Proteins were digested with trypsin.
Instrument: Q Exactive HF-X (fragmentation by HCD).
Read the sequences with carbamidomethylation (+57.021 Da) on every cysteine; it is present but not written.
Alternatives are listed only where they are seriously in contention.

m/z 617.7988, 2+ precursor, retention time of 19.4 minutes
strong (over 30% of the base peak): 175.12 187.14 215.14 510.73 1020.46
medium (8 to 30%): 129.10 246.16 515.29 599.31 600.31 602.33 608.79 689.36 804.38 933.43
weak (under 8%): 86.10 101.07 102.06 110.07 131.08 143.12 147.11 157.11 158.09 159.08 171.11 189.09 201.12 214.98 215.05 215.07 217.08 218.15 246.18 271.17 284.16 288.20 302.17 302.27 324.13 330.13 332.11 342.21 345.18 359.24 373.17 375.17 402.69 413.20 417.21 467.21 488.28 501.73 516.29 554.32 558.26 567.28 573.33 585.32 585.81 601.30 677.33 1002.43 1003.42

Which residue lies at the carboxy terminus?
Arginine, symbol R.

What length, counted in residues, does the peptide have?
The peptide is 11 residues long.

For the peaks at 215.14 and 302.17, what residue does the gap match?
Subtraction gives 87.03, which matches the residue mass of serine (S) (87.03).

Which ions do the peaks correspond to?
175.12 y1
515.29 y4
602.33 y5
689.36 y6
345.18 y6^2
804.38 y7
402.69 y7^2
933.43 y8
1020.46 y9
510.73 y9^2
567.28 y10^2
215.14 b2
302.17 b3
157.11 y1-18
158.09 y1-17
501.73 y9-18^2
284.16 b3-18
413.20 b4-18
187.14 a2
608.79 prec-18^2
189.09 int. SE-28
201.12 int. LS
217.08 int. SE
332.11 int. SED
86.10 immonium L/I
102.06 immonium E

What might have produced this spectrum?
TLSEDSSPKDR (confidence 99%)

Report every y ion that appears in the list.
y1, y4, y5, y6, y7, y8, y9 and y10.

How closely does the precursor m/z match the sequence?
Theoretical m/z = 617.7991, thus error = -0.5 ppm.

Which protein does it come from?
Transmembrane emp24 protein transport domain containing 9 (Esi_0012_0036, D8LDF7), residues 149 to 159.

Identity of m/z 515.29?
m/z 515.29 corresponds to y4, i.e. the last 4 residues (PKDR), charge 1+.